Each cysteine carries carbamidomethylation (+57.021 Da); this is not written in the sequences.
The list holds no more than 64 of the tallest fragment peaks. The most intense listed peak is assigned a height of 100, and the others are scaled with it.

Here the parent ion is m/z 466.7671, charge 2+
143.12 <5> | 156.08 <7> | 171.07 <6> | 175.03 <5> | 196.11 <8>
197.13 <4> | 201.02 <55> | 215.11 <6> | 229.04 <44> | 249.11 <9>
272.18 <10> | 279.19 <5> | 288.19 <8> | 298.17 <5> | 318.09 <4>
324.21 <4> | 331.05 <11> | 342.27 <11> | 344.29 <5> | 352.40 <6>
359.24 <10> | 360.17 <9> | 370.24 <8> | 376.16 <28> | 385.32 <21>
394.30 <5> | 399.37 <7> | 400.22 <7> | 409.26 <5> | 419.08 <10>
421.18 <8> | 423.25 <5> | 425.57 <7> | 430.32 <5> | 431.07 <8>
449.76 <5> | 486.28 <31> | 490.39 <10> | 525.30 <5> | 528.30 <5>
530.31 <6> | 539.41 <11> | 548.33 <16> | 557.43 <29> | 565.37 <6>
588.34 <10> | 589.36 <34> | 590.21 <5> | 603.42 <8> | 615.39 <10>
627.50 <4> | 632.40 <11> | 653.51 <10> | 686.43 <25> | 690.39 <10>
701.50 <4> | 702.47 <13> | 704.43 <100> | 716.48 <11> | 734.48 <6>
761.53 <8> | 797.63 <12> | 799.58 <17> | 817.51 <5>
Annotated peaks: 175.03: y1+ +R | 288.19: y2+ +I | 385.32: y3+ +P | 486.28: y4+ +T | 557.43: y5+ +A | 279.19: y5++ | 704.43: y6+ +F | 817.51: y7+ +I | 409.26: y7++ | 229.04: b2+ +DI | 376.16: b3+ +F | 548.33: b5+ +AT | 686.43: y6-H2O+ | 530.31: b5-H2O+ | 201.02: a2+
Candidates, best first:
  DIFATPIR (prob. 99%)
Modifications: none
Chemical formula: C43H69N11O12
Intensity explained: 49%
Backbone bonds with an ion: 7 of 7
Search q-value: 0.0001

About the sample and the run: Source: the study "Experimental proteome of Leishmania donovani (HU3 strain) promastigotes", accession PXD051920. Species sampled: Leishmania donovani. Proteolysis: trypsin. MS used: LTQ Orbitrap Velos. MS2 resolution: low (0.5 m/z tolerance).